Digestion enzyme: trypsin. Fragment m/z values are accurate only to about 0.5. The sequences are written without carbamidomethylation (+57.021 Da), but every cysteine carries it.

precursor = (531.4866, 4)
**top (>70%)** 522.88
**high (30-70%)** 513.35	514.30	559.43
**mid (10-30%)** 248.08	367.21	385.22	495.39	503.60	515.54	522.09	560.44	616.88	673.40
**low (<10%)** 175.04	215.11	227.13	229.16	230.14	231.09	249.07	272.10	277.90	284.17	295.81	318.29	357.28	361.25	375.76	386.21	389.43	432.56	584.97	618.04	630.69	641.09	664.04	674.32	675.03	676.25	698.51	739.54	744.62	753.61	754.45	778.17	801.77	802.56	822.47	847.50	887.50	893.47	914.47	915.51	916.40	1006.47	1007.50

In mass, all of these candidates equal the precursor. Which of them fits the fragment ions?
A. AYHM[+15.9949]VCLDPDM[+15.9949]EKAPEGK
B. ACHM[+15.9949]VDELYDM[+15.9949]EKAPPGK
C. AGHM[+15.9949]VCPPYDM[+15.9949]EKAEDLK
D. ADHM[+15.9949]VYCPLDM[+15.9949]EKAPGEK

A = AYHM[+15.9949]VCLDPDM[+15.9949]EKAPEGK. Matches among the b and y ions: 14 for A, 3 for B, 3 for C and 5 for D.

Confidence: very high, 99%
Peak labels:
m/z 559.43: y10(2+)
m/z 616.88: y11(2+)
m/z 673.40: y12(2+)
m/z 753.61: y13(2+)
m/z 778.17: b6
m/z 503.60: b8(2+)